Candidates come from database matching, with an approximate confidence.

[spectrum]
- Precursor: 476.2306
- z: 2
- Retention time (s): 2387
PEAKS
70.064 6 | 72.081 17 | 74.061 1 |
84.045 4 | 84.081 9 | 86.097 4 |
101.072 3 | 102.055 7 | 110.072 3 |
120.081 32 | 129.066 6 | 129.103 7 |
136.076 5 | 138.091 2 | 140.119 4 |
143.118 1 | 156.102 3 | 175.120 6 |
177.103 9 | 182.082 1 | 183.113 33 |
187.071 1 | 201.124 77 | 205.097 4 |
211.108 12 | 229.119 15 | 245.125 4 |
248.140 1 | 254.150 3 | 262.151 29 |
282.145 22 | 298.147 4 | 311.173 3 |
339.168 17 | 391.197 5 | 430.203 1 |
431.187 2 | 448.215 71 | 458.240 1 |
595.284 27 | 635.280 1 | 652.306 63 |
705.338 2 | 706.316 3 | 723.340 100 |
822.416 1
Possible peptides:
- EVAGFGESR: 0.99
Mods: none | Chemical formula: C40H62N12O15 | Monoisotopic mass: 950.4458 Da | Explained intensity: 86% | Bond coverage: 8 of 8 | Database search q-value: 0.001 | Protein: Multifunctional protein CAD (CAD, P27708) | Residues: 1287-1295 | Order not fixed by the main ion series: none
Assignments:
| m/z | ion |
|---|---|
| 72.081 | immonium V |
| 84.045 | immonium E-H2O |
| 101.072 | internal AG-CO |
| 102.055 | a1 |
| 120.081 | immonium F |
| 129.066 | internal AG |
| 175.120 | y1 |
| 177.103 | internal GF-CO |
| 187.071 | internal GE |
| 201.124 | a2 |
| 205.097 | internal GF |
| 211.108 | b2-H2O |
| 229.119 | b2 |
| 245.125 | y2-NH3 |
| 262.151 | y2 |
| 282.145 | b3-H2O |
| 298.147 | y5++ |
| 339.168 | b4-H2O |
| 391.197 | y3 |
| 430.203 | y4-H2O |
| 431.187 | y4-NH3 |
| 448.215 | y4 |
| 595.284 | y5 |
| 635.280 | y6-NH3 |
| 652.306 | y6 |
| 705.338 | y7-H2O |
| 706.316 | y7-NH3 |
| 723.340 | y7 |
| 822.416 | y8 |

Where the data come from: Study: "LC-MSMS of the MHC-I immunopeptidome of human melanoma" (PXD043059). The origin of the sample is Homo sapiens. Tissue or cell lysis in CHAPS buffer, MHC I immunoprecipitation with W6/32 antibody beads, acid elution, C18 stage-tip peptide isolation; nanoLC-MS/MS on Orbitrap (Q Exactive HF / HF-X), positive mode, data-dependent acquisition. The sample: extract: MHC class I immunoprecipitated peptides. Digestion: none; peptides measured without protease treatment.